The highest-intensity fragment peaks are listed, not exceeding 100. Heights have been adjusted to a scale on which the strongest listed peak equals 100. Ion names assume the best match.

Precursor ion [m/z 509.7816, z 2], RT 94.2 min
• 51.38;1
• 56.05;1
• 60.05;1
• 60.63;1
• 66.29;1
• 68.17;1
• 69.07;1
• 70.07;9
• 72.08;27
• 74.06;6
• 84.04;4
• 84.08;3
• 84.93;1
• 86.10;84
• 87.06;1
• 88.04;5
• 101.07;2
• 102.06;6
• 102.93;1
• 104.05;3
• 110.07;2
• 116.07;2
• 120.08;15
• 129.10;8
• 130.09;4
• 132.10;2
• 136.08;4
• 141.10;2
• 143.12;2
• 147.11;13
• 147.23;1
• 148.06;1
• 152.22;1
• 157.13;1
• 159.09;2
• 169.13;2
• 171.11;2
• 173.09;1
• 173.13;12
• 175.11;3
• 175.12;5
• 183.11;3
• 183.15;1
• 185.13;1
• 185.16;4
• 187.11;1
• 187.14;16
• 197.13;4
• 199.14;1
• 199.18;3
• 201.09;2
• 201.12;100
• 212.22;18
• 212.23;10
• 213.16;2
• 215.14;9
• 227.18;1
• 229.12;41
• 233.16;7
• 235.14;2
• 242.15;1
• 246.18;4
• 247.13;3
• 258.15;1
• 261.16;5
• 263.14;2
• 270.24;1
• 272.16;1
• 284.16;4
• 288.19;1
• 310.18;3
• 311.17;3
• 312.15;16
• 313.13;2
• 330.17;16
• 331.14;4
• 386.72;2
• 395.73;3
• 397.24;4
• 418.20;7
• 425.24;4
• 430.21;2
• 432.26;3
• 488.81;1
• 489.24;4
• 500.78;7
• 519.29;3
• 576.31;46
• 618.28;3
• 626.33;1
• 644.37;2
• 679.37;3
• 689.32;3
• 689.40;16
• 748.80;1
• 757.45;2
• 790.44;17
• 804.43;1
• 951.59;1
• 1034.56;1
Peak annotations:
m/z 147.11: y1 +K
m/z 246.18: y2 +V
m/z 432.26: y3 +W
m/z 519.29: y4 +S
m/z 576.31: y5 +G
m/z 689.40: y6 +I
m/z 790.44: y7 +T
m/z 395.73: y7++
m/z 229.12: b2 +DL
m/z 330.17: b3 +T
m/z 129.10: y1-H2O
m/z 130.09: y1-NH3
m/z 386.72: y7-H2O++
m/z 312.15: b3-H2O
m/z 425.24: b4-H2O
m/z 88.04: a1
m/z 201.12: a2
m/z 500.78: prec-H2O++
m/z 143.12: int IG-CO
m/z 171.11: int IG
m/z 187.14: int LT-CO
m/z 197.13: int LT-H2O
m/z 215.14: int LT
m/z 258.15: int IGS
m/z 272.16: int TIG
m/z 313.13: int GSW-H2O
m/z 331.14: int GSW
m/z 430.21: int GSWV
m/z 60.05: imm. S
m/z 72.08: imm. V
m/z 74.06: imm. T
m/z 84.08: imm. K-NH3
m/z 86.10: imm. L/I
m/z 159.09: imm. W
Candidate sequences:
1) DLTIGSWVK - 99%
Elemental formula: C47H75N11O14
Intensity explained: 70%
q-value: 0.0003
Organism: Cryptococcus neoformans
Observed mass: 1017.549 Da
Residues whose order the peaks leave open: D1-L2

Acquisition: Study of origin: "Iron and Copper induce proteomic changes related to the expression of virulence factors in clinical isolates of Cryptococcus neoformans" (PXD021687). Organism(s): Cryptococcus neoformans VNI. Digestion was done with trypsin. Acquisition was done on Q Exactive HF.